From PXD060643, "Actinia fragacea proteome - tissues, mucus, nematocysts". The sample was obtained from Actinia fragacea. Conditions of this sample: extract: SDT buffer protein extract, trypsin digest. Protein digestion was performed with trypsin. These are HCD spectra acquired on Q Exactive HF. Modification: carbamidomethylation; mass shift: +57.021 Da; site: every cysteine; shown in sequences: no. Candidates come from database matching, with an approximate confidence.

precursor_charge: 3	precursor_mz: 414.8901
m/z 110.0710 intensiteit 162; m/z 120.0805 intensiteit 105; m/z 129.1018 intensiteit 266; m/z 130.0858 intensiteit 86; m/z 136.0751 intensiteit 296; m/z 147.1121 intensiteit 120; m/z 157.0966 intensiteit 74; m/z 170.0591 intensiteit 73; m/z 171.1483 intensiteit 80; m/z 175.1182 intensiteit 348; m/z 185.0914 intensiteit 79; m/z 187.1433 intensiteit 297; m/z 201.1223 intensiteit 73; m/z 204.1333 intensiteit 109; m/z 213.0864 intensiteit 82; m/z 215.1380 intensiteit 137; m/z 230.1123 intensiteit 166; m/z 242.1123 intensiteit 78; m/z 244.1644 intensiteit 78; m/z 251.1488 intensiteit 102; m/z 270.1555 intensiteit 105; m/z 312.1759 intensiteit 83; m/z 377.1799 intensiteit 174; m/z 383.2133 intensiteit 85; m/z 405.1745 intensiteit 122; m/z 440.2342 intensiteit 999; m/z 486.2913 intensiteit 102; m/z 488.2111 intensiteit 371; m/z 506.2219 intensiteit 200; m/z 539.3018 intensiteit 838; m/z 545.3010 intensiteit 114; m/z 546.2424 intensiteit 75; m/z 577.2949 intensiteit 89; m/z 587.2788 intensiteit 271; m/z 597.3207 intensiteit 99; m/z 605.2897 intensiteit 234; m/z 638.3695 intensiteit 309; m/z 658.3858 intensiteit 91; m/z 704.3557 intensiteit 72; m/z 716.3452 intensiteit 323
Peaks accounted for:
- 175.1182: y1
- 312.1759: y2
- 383.2133: y3
- 440.2342: y4
- 539.3018: y5
- 270.1555: y5^2
- 638.3695: y6
- 185.0914: b2
- 242.1123: b3
- 405.1745: b4
- 506.2219: b5
- 605.2897: b6
- 704.3557: b7
- 488.2111: b5-18
- 587.2788: b6-18
- 157.0966: a2
- 377.1799: a4
- 577.2949: a6
- 201.1223: internal TV
- 110.0710: imm H
- 136.0751: imm Y
Shortlist:
* PSGYTVVVGAHR (99%)
Modifications: none
Chemical formula: C55H87N17O16
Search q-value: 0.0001
Protein: Uncharacterized protein LOC116307994 (LOC116307994, A0A6P8JC88)